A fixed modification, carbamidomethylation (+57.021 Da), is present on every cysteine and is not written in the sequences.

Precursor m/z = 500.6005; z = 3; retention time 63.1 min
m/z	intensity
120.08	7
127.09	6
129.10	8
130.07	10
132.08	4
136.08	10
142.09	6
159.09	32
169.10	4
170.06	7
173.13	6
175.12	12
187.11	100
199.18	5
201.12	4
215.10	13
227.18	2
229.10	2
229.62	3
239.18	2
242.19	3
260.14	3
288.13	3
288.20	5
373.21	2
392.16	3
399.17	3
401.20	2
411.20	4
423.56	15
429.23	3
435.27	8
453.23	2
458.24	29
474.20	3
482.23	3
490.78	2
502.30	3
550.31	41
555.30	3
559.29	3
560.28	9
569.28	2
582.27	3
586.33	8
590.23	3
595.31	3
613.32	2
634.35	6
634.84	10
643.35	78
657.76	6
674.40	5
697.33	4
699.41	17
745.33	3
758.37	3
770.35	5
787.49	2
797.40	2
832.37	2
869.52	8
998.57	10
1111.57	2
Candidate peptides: {"DVWTEGILKPADR": "99%"}
Backbone bonds with an ion: 8 of 12; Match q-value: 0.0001; From protein: Ankyrin 3 (Ank3, A0ABK0M8U1); Precursor neutral mass: 1498.780 Da; Order not fixed by the main ion series: D1-V2, G6-I7, P10-D12
Matched peaks:
mz,ion
175.12,y1
458.24,y4
229.62,y4(2+)
586.33,y5
699.41,y6
869.52,y8
435.27,y8(2+)
998.57,y9
550.31,y10(2+)
643.35,y11(2+)
429.23,y11(3+)
215.10,b2
490.78,y9-18(2+)
634.35,y11-18(2+)
634.84,y11-17(2+)
187.11,a2
169.10,int PA
199.18,int IL-28
227.18,int IL
242.19,int LK
260.14,int WT-28
288.13,int WT
474.20,int WTEG
159.09,imm. W

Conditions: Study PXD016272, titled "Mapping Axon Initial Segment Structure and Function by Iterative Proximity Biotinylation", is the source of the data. The material is from Rattus norvegicus. The digesting enzyme was trypsin. Precursors were fragmented using HCD.